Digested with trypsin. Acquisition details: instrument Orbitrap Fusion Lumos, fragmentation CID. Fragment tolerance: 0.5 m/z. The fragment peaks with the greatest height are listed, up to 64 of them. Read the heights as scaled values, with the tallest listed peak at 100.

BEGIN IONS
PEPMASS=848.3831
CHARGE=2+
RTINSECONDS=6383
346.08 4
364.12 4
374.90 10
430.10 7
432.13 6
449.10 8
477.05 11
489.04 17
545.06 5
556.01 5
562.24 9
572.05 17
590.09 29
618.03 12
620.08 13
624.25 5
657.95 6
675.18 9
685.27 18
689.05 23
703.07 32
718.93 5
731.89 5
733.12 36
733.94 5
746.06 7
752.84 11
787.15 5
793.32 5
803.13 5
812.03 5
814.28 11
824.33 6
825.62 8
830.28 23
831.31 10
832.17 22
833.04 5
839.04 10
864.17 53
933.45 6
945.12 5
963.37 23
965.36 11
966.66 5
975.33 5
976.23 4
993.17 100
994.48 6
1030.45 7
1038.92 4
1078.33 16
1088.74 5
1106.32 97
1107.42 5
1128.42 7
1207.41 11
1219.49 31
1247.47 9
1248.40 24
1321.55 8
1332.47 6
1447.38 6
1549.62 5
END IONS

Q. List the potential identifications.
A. FTDLLLEMDENC[Nethylmaleimide]K, 0.99

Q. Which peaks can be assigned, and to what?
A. {"346.08": "b_3-H2O+", "364.12": "b_3+", "374.90": "y_2+", "449.10": "a_4+", "477.05": "b_4+", "489.04": "y_3+", "562.24": "a_5+", "572.05": "b_5-H2O+", "590.09": "b_5+", "618.03": "y_4+", "685.27": "b_6-H2O+", "703.07": "b_6+", "733.12": "y_5+", "733.94": "y_5+ M+1", "814.28": "b_7-H2O+", "832.17": "b_7+", "833.04": "b_7+ M+1", "839.04": "parent-H2O++", "864.17": "y_6+", "963.37": "b_8+", "975.33": "y_7-H2O+", "993.17": "y_7+", "1078.33": "b_9+", "1106.32": "y_8+", "1107.42": "y_8+ M+1", "1207.41": "b_10+", "1219.49": "y_9+", "1321.55": "b_11+", "1332.47": "y_10+", "1447.38": "y_11+", "1549.62": "b_12+"}

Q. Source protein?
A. CUB and zona pellucida-like domain-containing protein 1 (Cuzd1, P70412), residues 196 to 208.

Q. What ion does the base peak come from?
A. m/z 993.17 represents y_7+, namely the last 7 residues (EMDENCK), charge 1+.

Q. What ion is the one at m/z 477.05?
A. The identity of the m/z 477.05 peak is b_4+: the first 4 residues (FTDL), charge 1+.